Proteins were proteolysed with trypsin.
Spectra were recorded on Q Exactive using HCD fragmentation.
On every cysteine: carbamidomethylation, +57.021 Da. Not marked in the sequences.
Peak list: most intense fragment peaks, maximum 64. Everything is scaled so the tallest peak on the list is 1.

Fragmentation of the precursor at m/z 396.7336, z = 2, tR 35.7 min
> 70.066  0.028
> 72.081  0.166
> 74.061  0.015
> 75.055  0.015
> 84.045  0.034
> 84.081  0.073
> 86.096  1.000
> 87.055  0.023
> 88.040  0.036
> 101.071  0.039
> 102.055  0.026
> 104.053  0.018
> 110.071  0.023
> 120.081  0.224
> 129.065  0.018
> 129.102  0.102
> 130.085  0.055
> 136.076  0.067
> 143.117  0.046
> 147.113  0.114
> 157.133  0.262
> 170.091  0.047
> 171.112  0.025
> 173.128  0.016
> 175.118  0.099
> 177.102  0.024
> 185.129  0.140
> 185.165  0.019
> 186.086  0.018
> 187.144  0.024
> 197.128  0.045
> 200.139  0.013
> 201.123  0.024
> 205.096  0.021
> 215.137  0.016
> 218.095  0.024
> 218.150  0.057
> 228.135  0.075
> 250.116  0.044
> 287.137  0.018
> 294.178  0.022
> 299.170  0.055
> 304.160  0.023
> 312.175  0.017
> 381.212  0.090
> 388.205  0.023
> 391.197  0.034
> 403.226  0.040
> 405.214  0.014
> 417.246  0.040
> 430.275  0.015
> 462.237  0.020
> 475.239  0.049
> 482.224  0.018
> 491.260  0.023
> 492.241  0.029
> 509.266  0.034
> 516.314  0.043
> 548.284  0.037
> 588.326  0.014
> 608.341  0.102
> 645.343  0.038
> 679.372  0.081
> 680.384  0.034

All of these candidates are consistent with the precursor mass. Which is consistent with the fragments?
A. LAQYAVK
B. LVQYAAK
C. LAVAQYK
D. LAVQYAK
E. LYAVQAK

Option D: LAVQYAK. Matching the b and y ions to the spectrum gives 4 for A, 3 for B, 5 for C, 7 for D and 4 for E.

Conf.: 99%
Ions assigned:
147.113	y1
218.150	y2
381.212	y3
509.266	y4
608.341	y5
679.372	y6
185.129	b2
129.102	y1-18
130.085	y1-17
200.139	y2-18
201.123	y2-17
491.260	y4-18
492.241	y4-17
157.133	a2
143.117	AV-28 internal
171.112	AV internal
228.135	VQ internal
299.170	AVQ internal
391.197	VQY internal
462.237	AVQY internal
72.081	immonium V
84.045	immonium Q-17
84.081	immonium K-17
86.096	immonium L/I
101.071	immonium Q
136.076	immonium Y